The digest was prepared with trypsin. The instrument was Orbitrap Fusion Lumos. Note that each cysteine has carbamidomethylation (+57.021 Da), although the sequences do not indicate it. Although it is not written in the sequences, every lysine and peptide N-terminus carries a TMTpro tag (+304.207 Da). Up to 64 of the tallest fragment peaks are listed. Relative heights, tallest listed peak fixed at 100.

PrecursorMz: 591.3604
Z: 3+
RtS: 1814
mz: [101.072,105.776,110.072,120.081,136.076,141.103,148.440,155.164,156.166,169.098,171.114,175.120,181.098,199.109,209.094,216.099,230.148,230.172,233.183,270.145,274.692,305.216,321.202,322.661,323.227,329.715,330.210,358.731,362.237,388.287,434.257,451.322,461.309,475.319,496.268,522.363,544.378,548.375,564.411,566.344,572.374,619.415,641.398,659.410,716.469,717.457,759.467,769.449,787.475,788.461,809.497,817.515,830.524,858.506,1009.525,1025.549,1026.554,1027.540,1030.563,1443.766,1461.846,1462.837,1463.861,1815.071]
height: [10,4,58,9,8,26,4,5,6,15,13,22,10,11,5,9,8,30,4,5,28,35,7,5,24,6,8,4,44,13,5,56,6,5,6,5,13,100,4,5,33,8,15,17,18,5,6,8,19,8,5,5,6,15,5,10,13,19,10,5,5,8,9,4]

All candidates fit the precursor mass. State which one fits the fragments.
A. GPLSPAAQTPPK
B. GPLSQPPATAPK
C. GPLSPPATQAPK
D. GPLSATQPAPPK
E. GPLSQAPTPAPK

Chosen: E (GPLSQAPTPAPK).

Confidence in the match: 99%
Annotation: 451.322 (y1) | 548.375 (y2) | 274.692 (y2 2+) | 619.415 (y3) | 716.469 (y4) | 817.515 (y5) | 362.237 (b1) | 572.374 (b3) | 659.410 (b4) | 787.475 (b5) | 858.506 (b6) | 641.398 (b4-H2O) | 769.449 (b5-H2O) | 544.378 (a3) | 141.103 (internal-AP-CO) | 169.098 (internal-AP) | 171.114 (internal-PT-CO) | 181.098 (internal-PT-H2O) | 199.109 (internal-PT) | 216.099 (internal-SQ) | 270.145 (internal-APT) | 101.072 (immonium Q) | 305.216 (intact tag)